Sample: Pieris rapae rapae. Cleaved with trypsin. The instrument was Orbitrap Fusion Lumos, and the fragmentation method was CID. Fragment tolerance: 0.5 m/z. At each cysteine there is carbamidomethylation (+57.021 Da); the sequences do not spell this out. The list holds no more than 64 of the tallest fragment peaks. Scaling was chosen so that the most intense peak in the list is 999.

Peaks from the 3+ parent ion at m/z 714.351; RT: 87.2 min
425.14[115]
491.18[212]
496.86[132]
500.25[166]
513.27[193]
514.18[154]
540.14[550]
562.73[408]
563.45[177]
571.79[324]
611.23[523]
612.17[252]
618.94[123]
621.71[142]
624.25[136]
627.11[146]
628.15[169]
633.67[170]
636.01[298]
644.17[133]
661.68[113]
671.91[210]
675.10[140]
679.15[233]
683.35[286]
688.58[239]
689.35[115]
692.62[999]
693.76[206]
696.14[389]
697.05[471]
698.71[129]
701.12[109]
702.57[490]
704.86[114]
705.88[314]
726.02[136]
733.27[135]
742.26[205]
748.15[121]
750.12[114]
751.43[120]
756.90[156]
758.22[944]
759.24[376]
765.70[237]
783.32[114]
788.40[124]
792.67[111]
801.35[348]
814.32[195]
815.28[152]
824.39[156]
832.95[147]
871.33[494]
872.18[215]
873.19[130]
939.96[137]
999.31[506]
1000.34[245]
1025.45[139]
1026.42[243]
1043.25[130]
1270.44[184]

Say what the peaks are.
{"425.14": "y3", "540.14": "y4", "611.23": "y5", "758.22": "y6", "871.33": "y7", "999.31": "y8", "500.25": "y8 2+", "814.32": "y14 2+", "571.79": "b11 2+", "636.01": "b12 2+", "692.62": "b13 2+", "801.35": "b15 2+", "624.25": "b6-H2O", "1025.45": "b10-H2O", "513.27": "b10-H2O 2+", "562.73": "b11-H2O 2+", "683.35": "b13-H2O 2+", "756.90": "b14-H2O 2+", "612.17": "y5 isotope", "759.24": "y6 isotope", "872.18": "y7 isotope", "1000.34": "y8 isotope"}

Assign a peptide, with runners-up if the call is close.
ELSALQQADSVQLFADYDK
Probability correct: 0.99

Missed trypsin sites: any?
No missed sites.

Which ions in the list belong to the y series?
y3, y4, y5, y6, y7, y8 and y14.

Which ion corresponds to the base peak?
The annotation at m/z 692.62 is b13 2+, which stands for the first 13 residues (ELSALQQADSVQL), charge 2+.

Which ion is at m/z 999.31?
That's y8 at m/z 999.31, in other words the last 8 residues (QLFADYDK), charge 1+.